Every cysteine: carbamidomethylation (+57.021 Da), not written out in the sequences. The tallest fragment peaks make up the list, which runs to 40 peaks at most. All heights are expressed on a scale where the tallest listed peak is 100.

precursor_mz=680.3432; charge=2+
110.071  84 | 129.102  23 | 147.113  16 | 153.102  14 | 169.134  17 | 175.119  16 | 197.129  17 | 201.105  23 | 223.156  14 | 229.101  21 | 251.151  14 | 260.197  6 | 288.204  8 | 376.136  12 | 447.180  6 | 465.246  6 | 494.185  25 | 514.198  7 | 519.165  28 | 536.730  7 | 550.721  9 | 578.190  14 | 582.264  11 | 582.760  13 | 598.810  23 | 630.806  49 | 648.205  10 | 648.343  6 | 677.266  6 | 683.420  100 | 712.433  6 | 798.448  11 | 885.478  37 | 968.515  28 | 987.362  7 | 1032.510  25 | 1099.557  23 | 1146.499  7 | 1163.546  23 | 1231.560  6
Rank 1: VPMM[Oxidation]SDPQAVLR [0.98]
PTMs: oxidation on M4
Calculated mass: 1358.6686 Da
Error: +2.4 ppm
Intensity explained: 52%
Cleavages seen: 8 of 11
Residues the ladder does not order: P7-V10
Labelled peaks:
ion	m/z
a2	169.134
y1	175.119
b2	197.129
y2	288.204
int(PMM[Oxidation])	376.136
y11-CH4SO^2	598.810
y11^2	630.806
p-CH4SO^2	648.343
b6	677.266
y6	683.420
y7	798.448
y8	885.478
y9-CH4SO	968.515
y9	1032.510
y10-CH4SO	1099.557
y10	1163.546

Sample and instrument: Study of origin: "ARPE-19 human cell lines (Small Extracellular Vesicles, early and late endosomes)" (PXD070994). Organism: Homo sapiens. Sample details: strain: ARPE-19; material: small extracellular vesicles. Proteins were cut into peptides with trypsin. Spectrometer: Q Exactive HF.